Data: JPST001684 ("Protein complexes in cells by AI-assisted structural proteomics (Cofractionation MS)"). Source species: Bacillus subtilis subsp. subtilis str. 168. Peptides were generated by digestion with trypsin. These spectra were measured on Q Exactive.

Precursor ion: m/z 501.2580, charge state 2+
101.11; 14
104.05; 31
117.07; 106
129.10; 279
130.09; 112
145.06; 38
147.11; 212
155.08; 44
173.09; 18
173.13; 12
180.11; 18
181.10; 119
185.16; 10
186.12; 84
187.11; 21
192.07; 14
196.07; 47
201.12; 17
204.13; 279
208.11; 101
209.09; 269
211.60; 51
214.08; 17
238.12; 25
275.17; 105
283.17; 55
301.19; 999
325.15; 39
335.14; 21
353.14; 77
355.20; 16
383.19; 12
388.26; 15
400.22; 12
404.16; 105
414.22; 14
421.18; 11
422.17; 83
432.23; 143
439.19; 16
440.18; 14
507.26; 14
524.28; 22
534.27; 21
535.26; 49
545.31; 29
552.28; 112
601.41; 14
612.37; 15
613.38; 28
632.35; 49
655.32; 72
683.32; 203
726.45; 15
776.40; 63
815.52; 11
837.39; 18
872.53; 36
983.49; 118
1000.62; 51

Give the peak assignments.
301.19 is y3; 129.10 is y1-H2O; 204.13 is y2; 209.09 is b2-NH3; 147.11 is y1; 683.32 is b7-H2O; 432.23 is y4; 552.28 is b6-H2O; 130.09 is y1-NH3; 117.07 is int GS-CO; 208.11 is b2-H2O; 186.12 is y2-H2O; 353.14 is b4-NH3; 776.40 is y8; 283.17 is y3-H2O; 632.35 is y6; 155.08 is int PG; 145.06 is int GS; 104.05 is imm(M); 545.31 is y5; 187.11 is y2-NH3; 837.39 is b9-H2O; 201.12 is int SI; 439.19 is b5-H2O; 440.18 is b5-NH3; 414.22 is y4-H2O; 101.11 is imm(K); 173.13 is int SI-CO

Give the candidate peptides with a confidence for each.
QPGSSIMPGK (high)

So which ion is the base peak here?
What appears at m/z 301.19 is y3, namely the last 3 residues (PGK), charge 1+.

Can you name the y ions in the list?
y1, y2, y3, y4, y5, y6 and y8.

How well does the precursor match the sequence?
The calculated m/z is 501.2579, so the error is +0.3 ppm.

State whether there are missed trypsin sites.
The peptide contains none.